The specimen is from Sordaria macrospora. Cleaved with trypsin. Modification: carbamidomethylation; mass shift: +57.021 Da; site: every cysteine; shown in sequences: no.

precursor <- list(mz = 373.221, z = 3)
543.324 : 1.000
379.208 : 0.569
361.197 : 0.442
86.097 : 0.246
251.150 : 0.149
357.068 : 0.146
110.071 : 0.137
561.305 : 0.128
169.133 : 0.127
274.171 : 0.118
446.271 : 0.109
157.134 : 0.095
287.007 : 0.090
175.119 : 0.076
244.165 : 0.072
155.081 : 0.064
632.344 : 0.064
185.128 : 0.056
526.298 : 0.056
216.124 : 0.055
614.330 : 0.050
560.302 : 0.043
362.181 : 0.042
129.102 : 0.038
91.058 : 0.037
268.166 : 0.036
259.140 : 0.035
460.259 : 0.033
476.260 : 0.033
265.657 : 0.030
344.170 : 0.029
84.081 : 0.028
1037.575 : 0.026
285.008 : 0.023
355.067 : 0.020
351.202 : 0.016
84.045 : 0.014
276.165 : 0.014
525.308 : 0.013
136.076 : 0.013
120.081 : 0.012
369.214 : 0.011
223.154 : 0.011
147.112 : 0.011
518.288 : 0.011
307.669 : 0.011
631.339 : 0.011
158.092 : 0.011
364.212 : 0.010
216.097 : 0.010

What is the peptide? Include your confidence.
HLQPVPGITR
Probability: 99%

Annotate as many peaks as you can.
m/z 84.045: imm. Q-NH3
m/z 86.097: imm. L/I
m/z 110.071: imm. H
m/z 155.081: int(PG)
m/z 158.092: y1-NH3
m/z 175.119: y1
m/z 223.154: a2
m/z 251.150: b2
m/z 259.140: y2-NH3
m/z 268.166: int(PGI)
m/z 276.165: y2
m/z 351.202: int(PVPG)
m/z 361.197: b3-H2O
m/z 362.181: b3-NH3
m/z 369.214: int(PGIT)
m/z 379.208: b3
m/z 446.271: y4
m/z 476.260: b4
m/z 525.308: y5-H2O
m/z 526.298: y5-NH3
m/z 543.324: y5